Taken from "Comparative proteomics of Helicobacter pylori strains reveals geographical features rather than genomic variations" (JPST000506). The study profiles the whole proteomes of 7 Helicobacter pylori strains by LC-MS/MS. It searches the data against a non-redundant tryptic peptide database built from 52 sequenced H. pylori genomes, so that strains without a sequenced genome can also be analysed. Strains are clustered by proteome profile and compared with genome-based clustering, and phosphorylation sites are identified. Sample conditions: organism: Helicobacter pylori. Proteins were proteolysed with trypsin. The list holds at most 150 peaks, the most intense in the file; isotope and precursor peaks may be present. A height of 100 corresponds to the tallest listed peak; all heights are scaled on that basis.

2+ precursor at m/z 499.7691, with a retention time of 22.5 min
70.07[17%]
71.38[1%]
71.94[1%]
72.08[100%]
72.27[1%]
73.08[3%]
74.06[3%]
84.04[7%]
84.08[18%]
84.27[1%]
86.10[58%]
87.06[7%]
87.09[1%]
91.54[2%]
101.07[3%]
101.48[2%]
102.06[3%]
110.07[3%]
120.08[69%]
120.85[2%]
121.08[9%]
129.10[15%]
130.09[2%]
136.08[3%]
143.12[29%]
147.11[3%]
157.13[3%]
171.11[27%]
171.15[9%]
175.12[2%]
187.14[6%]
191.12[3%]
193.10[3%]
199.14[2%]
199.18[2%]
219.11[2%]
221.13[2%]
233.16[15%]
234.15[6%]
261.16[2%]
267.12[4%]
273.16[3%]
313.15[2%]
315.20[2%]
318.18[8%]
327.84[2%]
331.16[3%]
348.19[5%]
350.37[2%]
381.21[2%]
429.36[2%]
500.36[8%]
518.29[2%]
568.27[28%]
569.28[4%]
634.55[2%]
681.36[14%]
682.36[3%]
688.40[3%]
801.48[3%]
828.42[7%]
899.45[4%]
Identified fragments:
* 147.11 = y1 +K
* 234.15 = y2 +S
* 348.19 = y3 +N
* 568.27 = y5 +GY
* 681.36 = y6 +L
* 828.42 = y7 +F
* 899.45 = y8 +A
* 171.11 = b2 +VA
* 318.18 = b3 +F
* 129.10 = y1-H2O
* 130.09 = y1-NH3
* 331.16 = y3-NH3
* 143.12 = a2
* 191.12 = internal AF-CO
* 219.11 = internal AF
* 233.16 = internal FL-CO
* 261.16 = internal FL
* 72.08 = imm(V)
* 84.08 = imm(K-NH3)
* 86.10 = imm(L/I)
* 87.06 = imm(N)
* 120.08 = imm(F)
* 136.08 = imm(Y)
* 73.08 = imm(V) isotope
* 121.08 = imm(F) isotope
* 569.28 = y5 isotope
* 682.36 = y6 isotope
Peptide: VAFLGYNSK, probability 99%
PTMs: none
Elemental formula: C47H71N11O13
Calculated mass: 997.5233 Da
Precursor error: +0.4 ppm
Matched intensity: 80%
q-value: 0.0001
Residues the ladder does not order: G5-Y6